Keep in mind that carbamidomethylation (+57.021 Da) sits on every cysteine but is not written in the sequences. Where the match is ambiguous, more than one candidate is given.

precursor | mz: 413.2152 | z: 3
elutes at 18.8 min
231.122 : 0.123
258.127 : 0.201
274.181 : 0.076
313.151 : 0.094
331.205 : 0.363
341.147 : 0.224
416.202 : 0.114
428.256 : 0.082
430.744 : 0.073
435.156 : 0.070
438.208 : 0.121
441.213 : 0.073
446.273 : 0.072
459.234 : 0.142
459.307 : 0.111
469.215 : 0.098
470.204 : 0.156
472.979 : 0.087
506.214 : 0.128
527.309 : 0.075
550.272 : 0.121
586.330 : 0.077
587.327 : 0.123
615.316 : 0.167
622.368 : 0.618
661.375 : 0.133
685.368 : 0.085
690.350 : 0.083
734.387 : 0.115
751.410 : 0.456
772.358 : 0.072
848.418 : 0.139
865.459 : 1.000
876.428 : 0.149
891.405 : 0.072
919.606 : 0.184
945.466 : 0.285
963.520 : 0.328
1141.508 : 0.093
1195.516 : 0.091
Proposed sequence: QFPNEYKGVR
Match probability: 0.99
PTMs: none
Elemental formula: C56H84N16O16
Calculated mass: 1236.6251 Da
Intensity explained: 55%
Protein: Susd and RagB outer membrane lipoprotein (SAMN05444388_10227, A0A1M5IBB6)
Residues: 310-319
Species: Flavobacterium johnsoniae
Observed mass: 1236.624 Da
Ions assigned:
* 331.21 = y3+
* 459.31 = y4+
* 622.37 = y5+
* 751.41 = y6+
* 865.46 = y7+
* 734.39 = y6-NH3+
* 848.42 = y7-NH3+
* 945.47 = y8-NH3+
* 258.13 = b2-H2O+
* 469.22 = b4-H2O+
* 470.20 = b4-NH3+
* 341.15 = PNE internal

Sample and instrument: Material from Flavobacterium johnsoniae was analysed. Digest: trypsin. The mass spectrometer was timsTOF Pro.